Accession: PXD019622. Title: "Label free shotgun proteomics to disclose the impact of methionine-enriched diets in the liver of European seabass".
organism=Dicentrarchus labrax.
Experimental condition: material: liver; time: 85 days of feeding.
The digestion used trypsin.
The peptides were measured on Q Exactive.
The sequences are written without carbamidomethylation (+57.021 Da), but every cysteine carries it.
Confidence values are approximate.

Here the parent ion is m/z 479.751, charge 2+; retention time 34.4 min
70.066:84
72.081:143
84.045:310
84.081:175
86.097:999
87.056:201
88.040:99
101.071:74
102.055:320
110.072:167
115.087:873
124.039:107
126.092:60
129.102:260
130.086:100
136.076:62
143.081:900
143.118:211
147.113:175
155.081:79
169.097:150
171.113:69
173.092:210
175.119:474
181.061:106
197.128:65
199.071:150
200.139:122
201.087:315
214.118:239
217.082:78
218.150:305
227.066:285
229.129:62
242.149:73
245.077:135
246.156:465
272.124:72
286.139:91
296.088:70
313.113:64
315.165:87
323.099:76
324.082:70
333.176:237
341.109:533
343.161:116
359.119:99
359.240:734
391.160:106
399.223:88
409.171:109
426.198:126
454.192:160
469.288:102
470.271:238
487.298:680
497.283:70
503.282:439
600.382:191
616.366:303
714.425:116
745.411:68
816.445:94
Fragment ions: imm L/I at 86.10 | y3 at 359.24 | y4 at 487.30 | b3-H2O at 341.11 | y1 at 175.12 | y2 at 246.16 | a1 at 102.06 | imm E-H2O at 84.05 | b2-H2O at 227.07 | y4-NH3 at 470.27 | imm N at 87.06 | y5 at 600.38 | b4-H2O at 454.19 | b2 at 245.08 | internal DNL at 343.16 | y6 at 714.43 | y4-H2O at 469.29 | imm D at 88.04 | b3 at 359.12 | a2 at 217.08 | imm Q at 101.07 | internal LQ at 242.15 | y2-NH3 at 229.13
Peptide candidates:
- EDNLQLAR (very strong, 99%)
Modified residues: none
Chemical formula: C39H67N13O15
Calculated mass: 957.4880 Da
Bond coverage: 6 of 7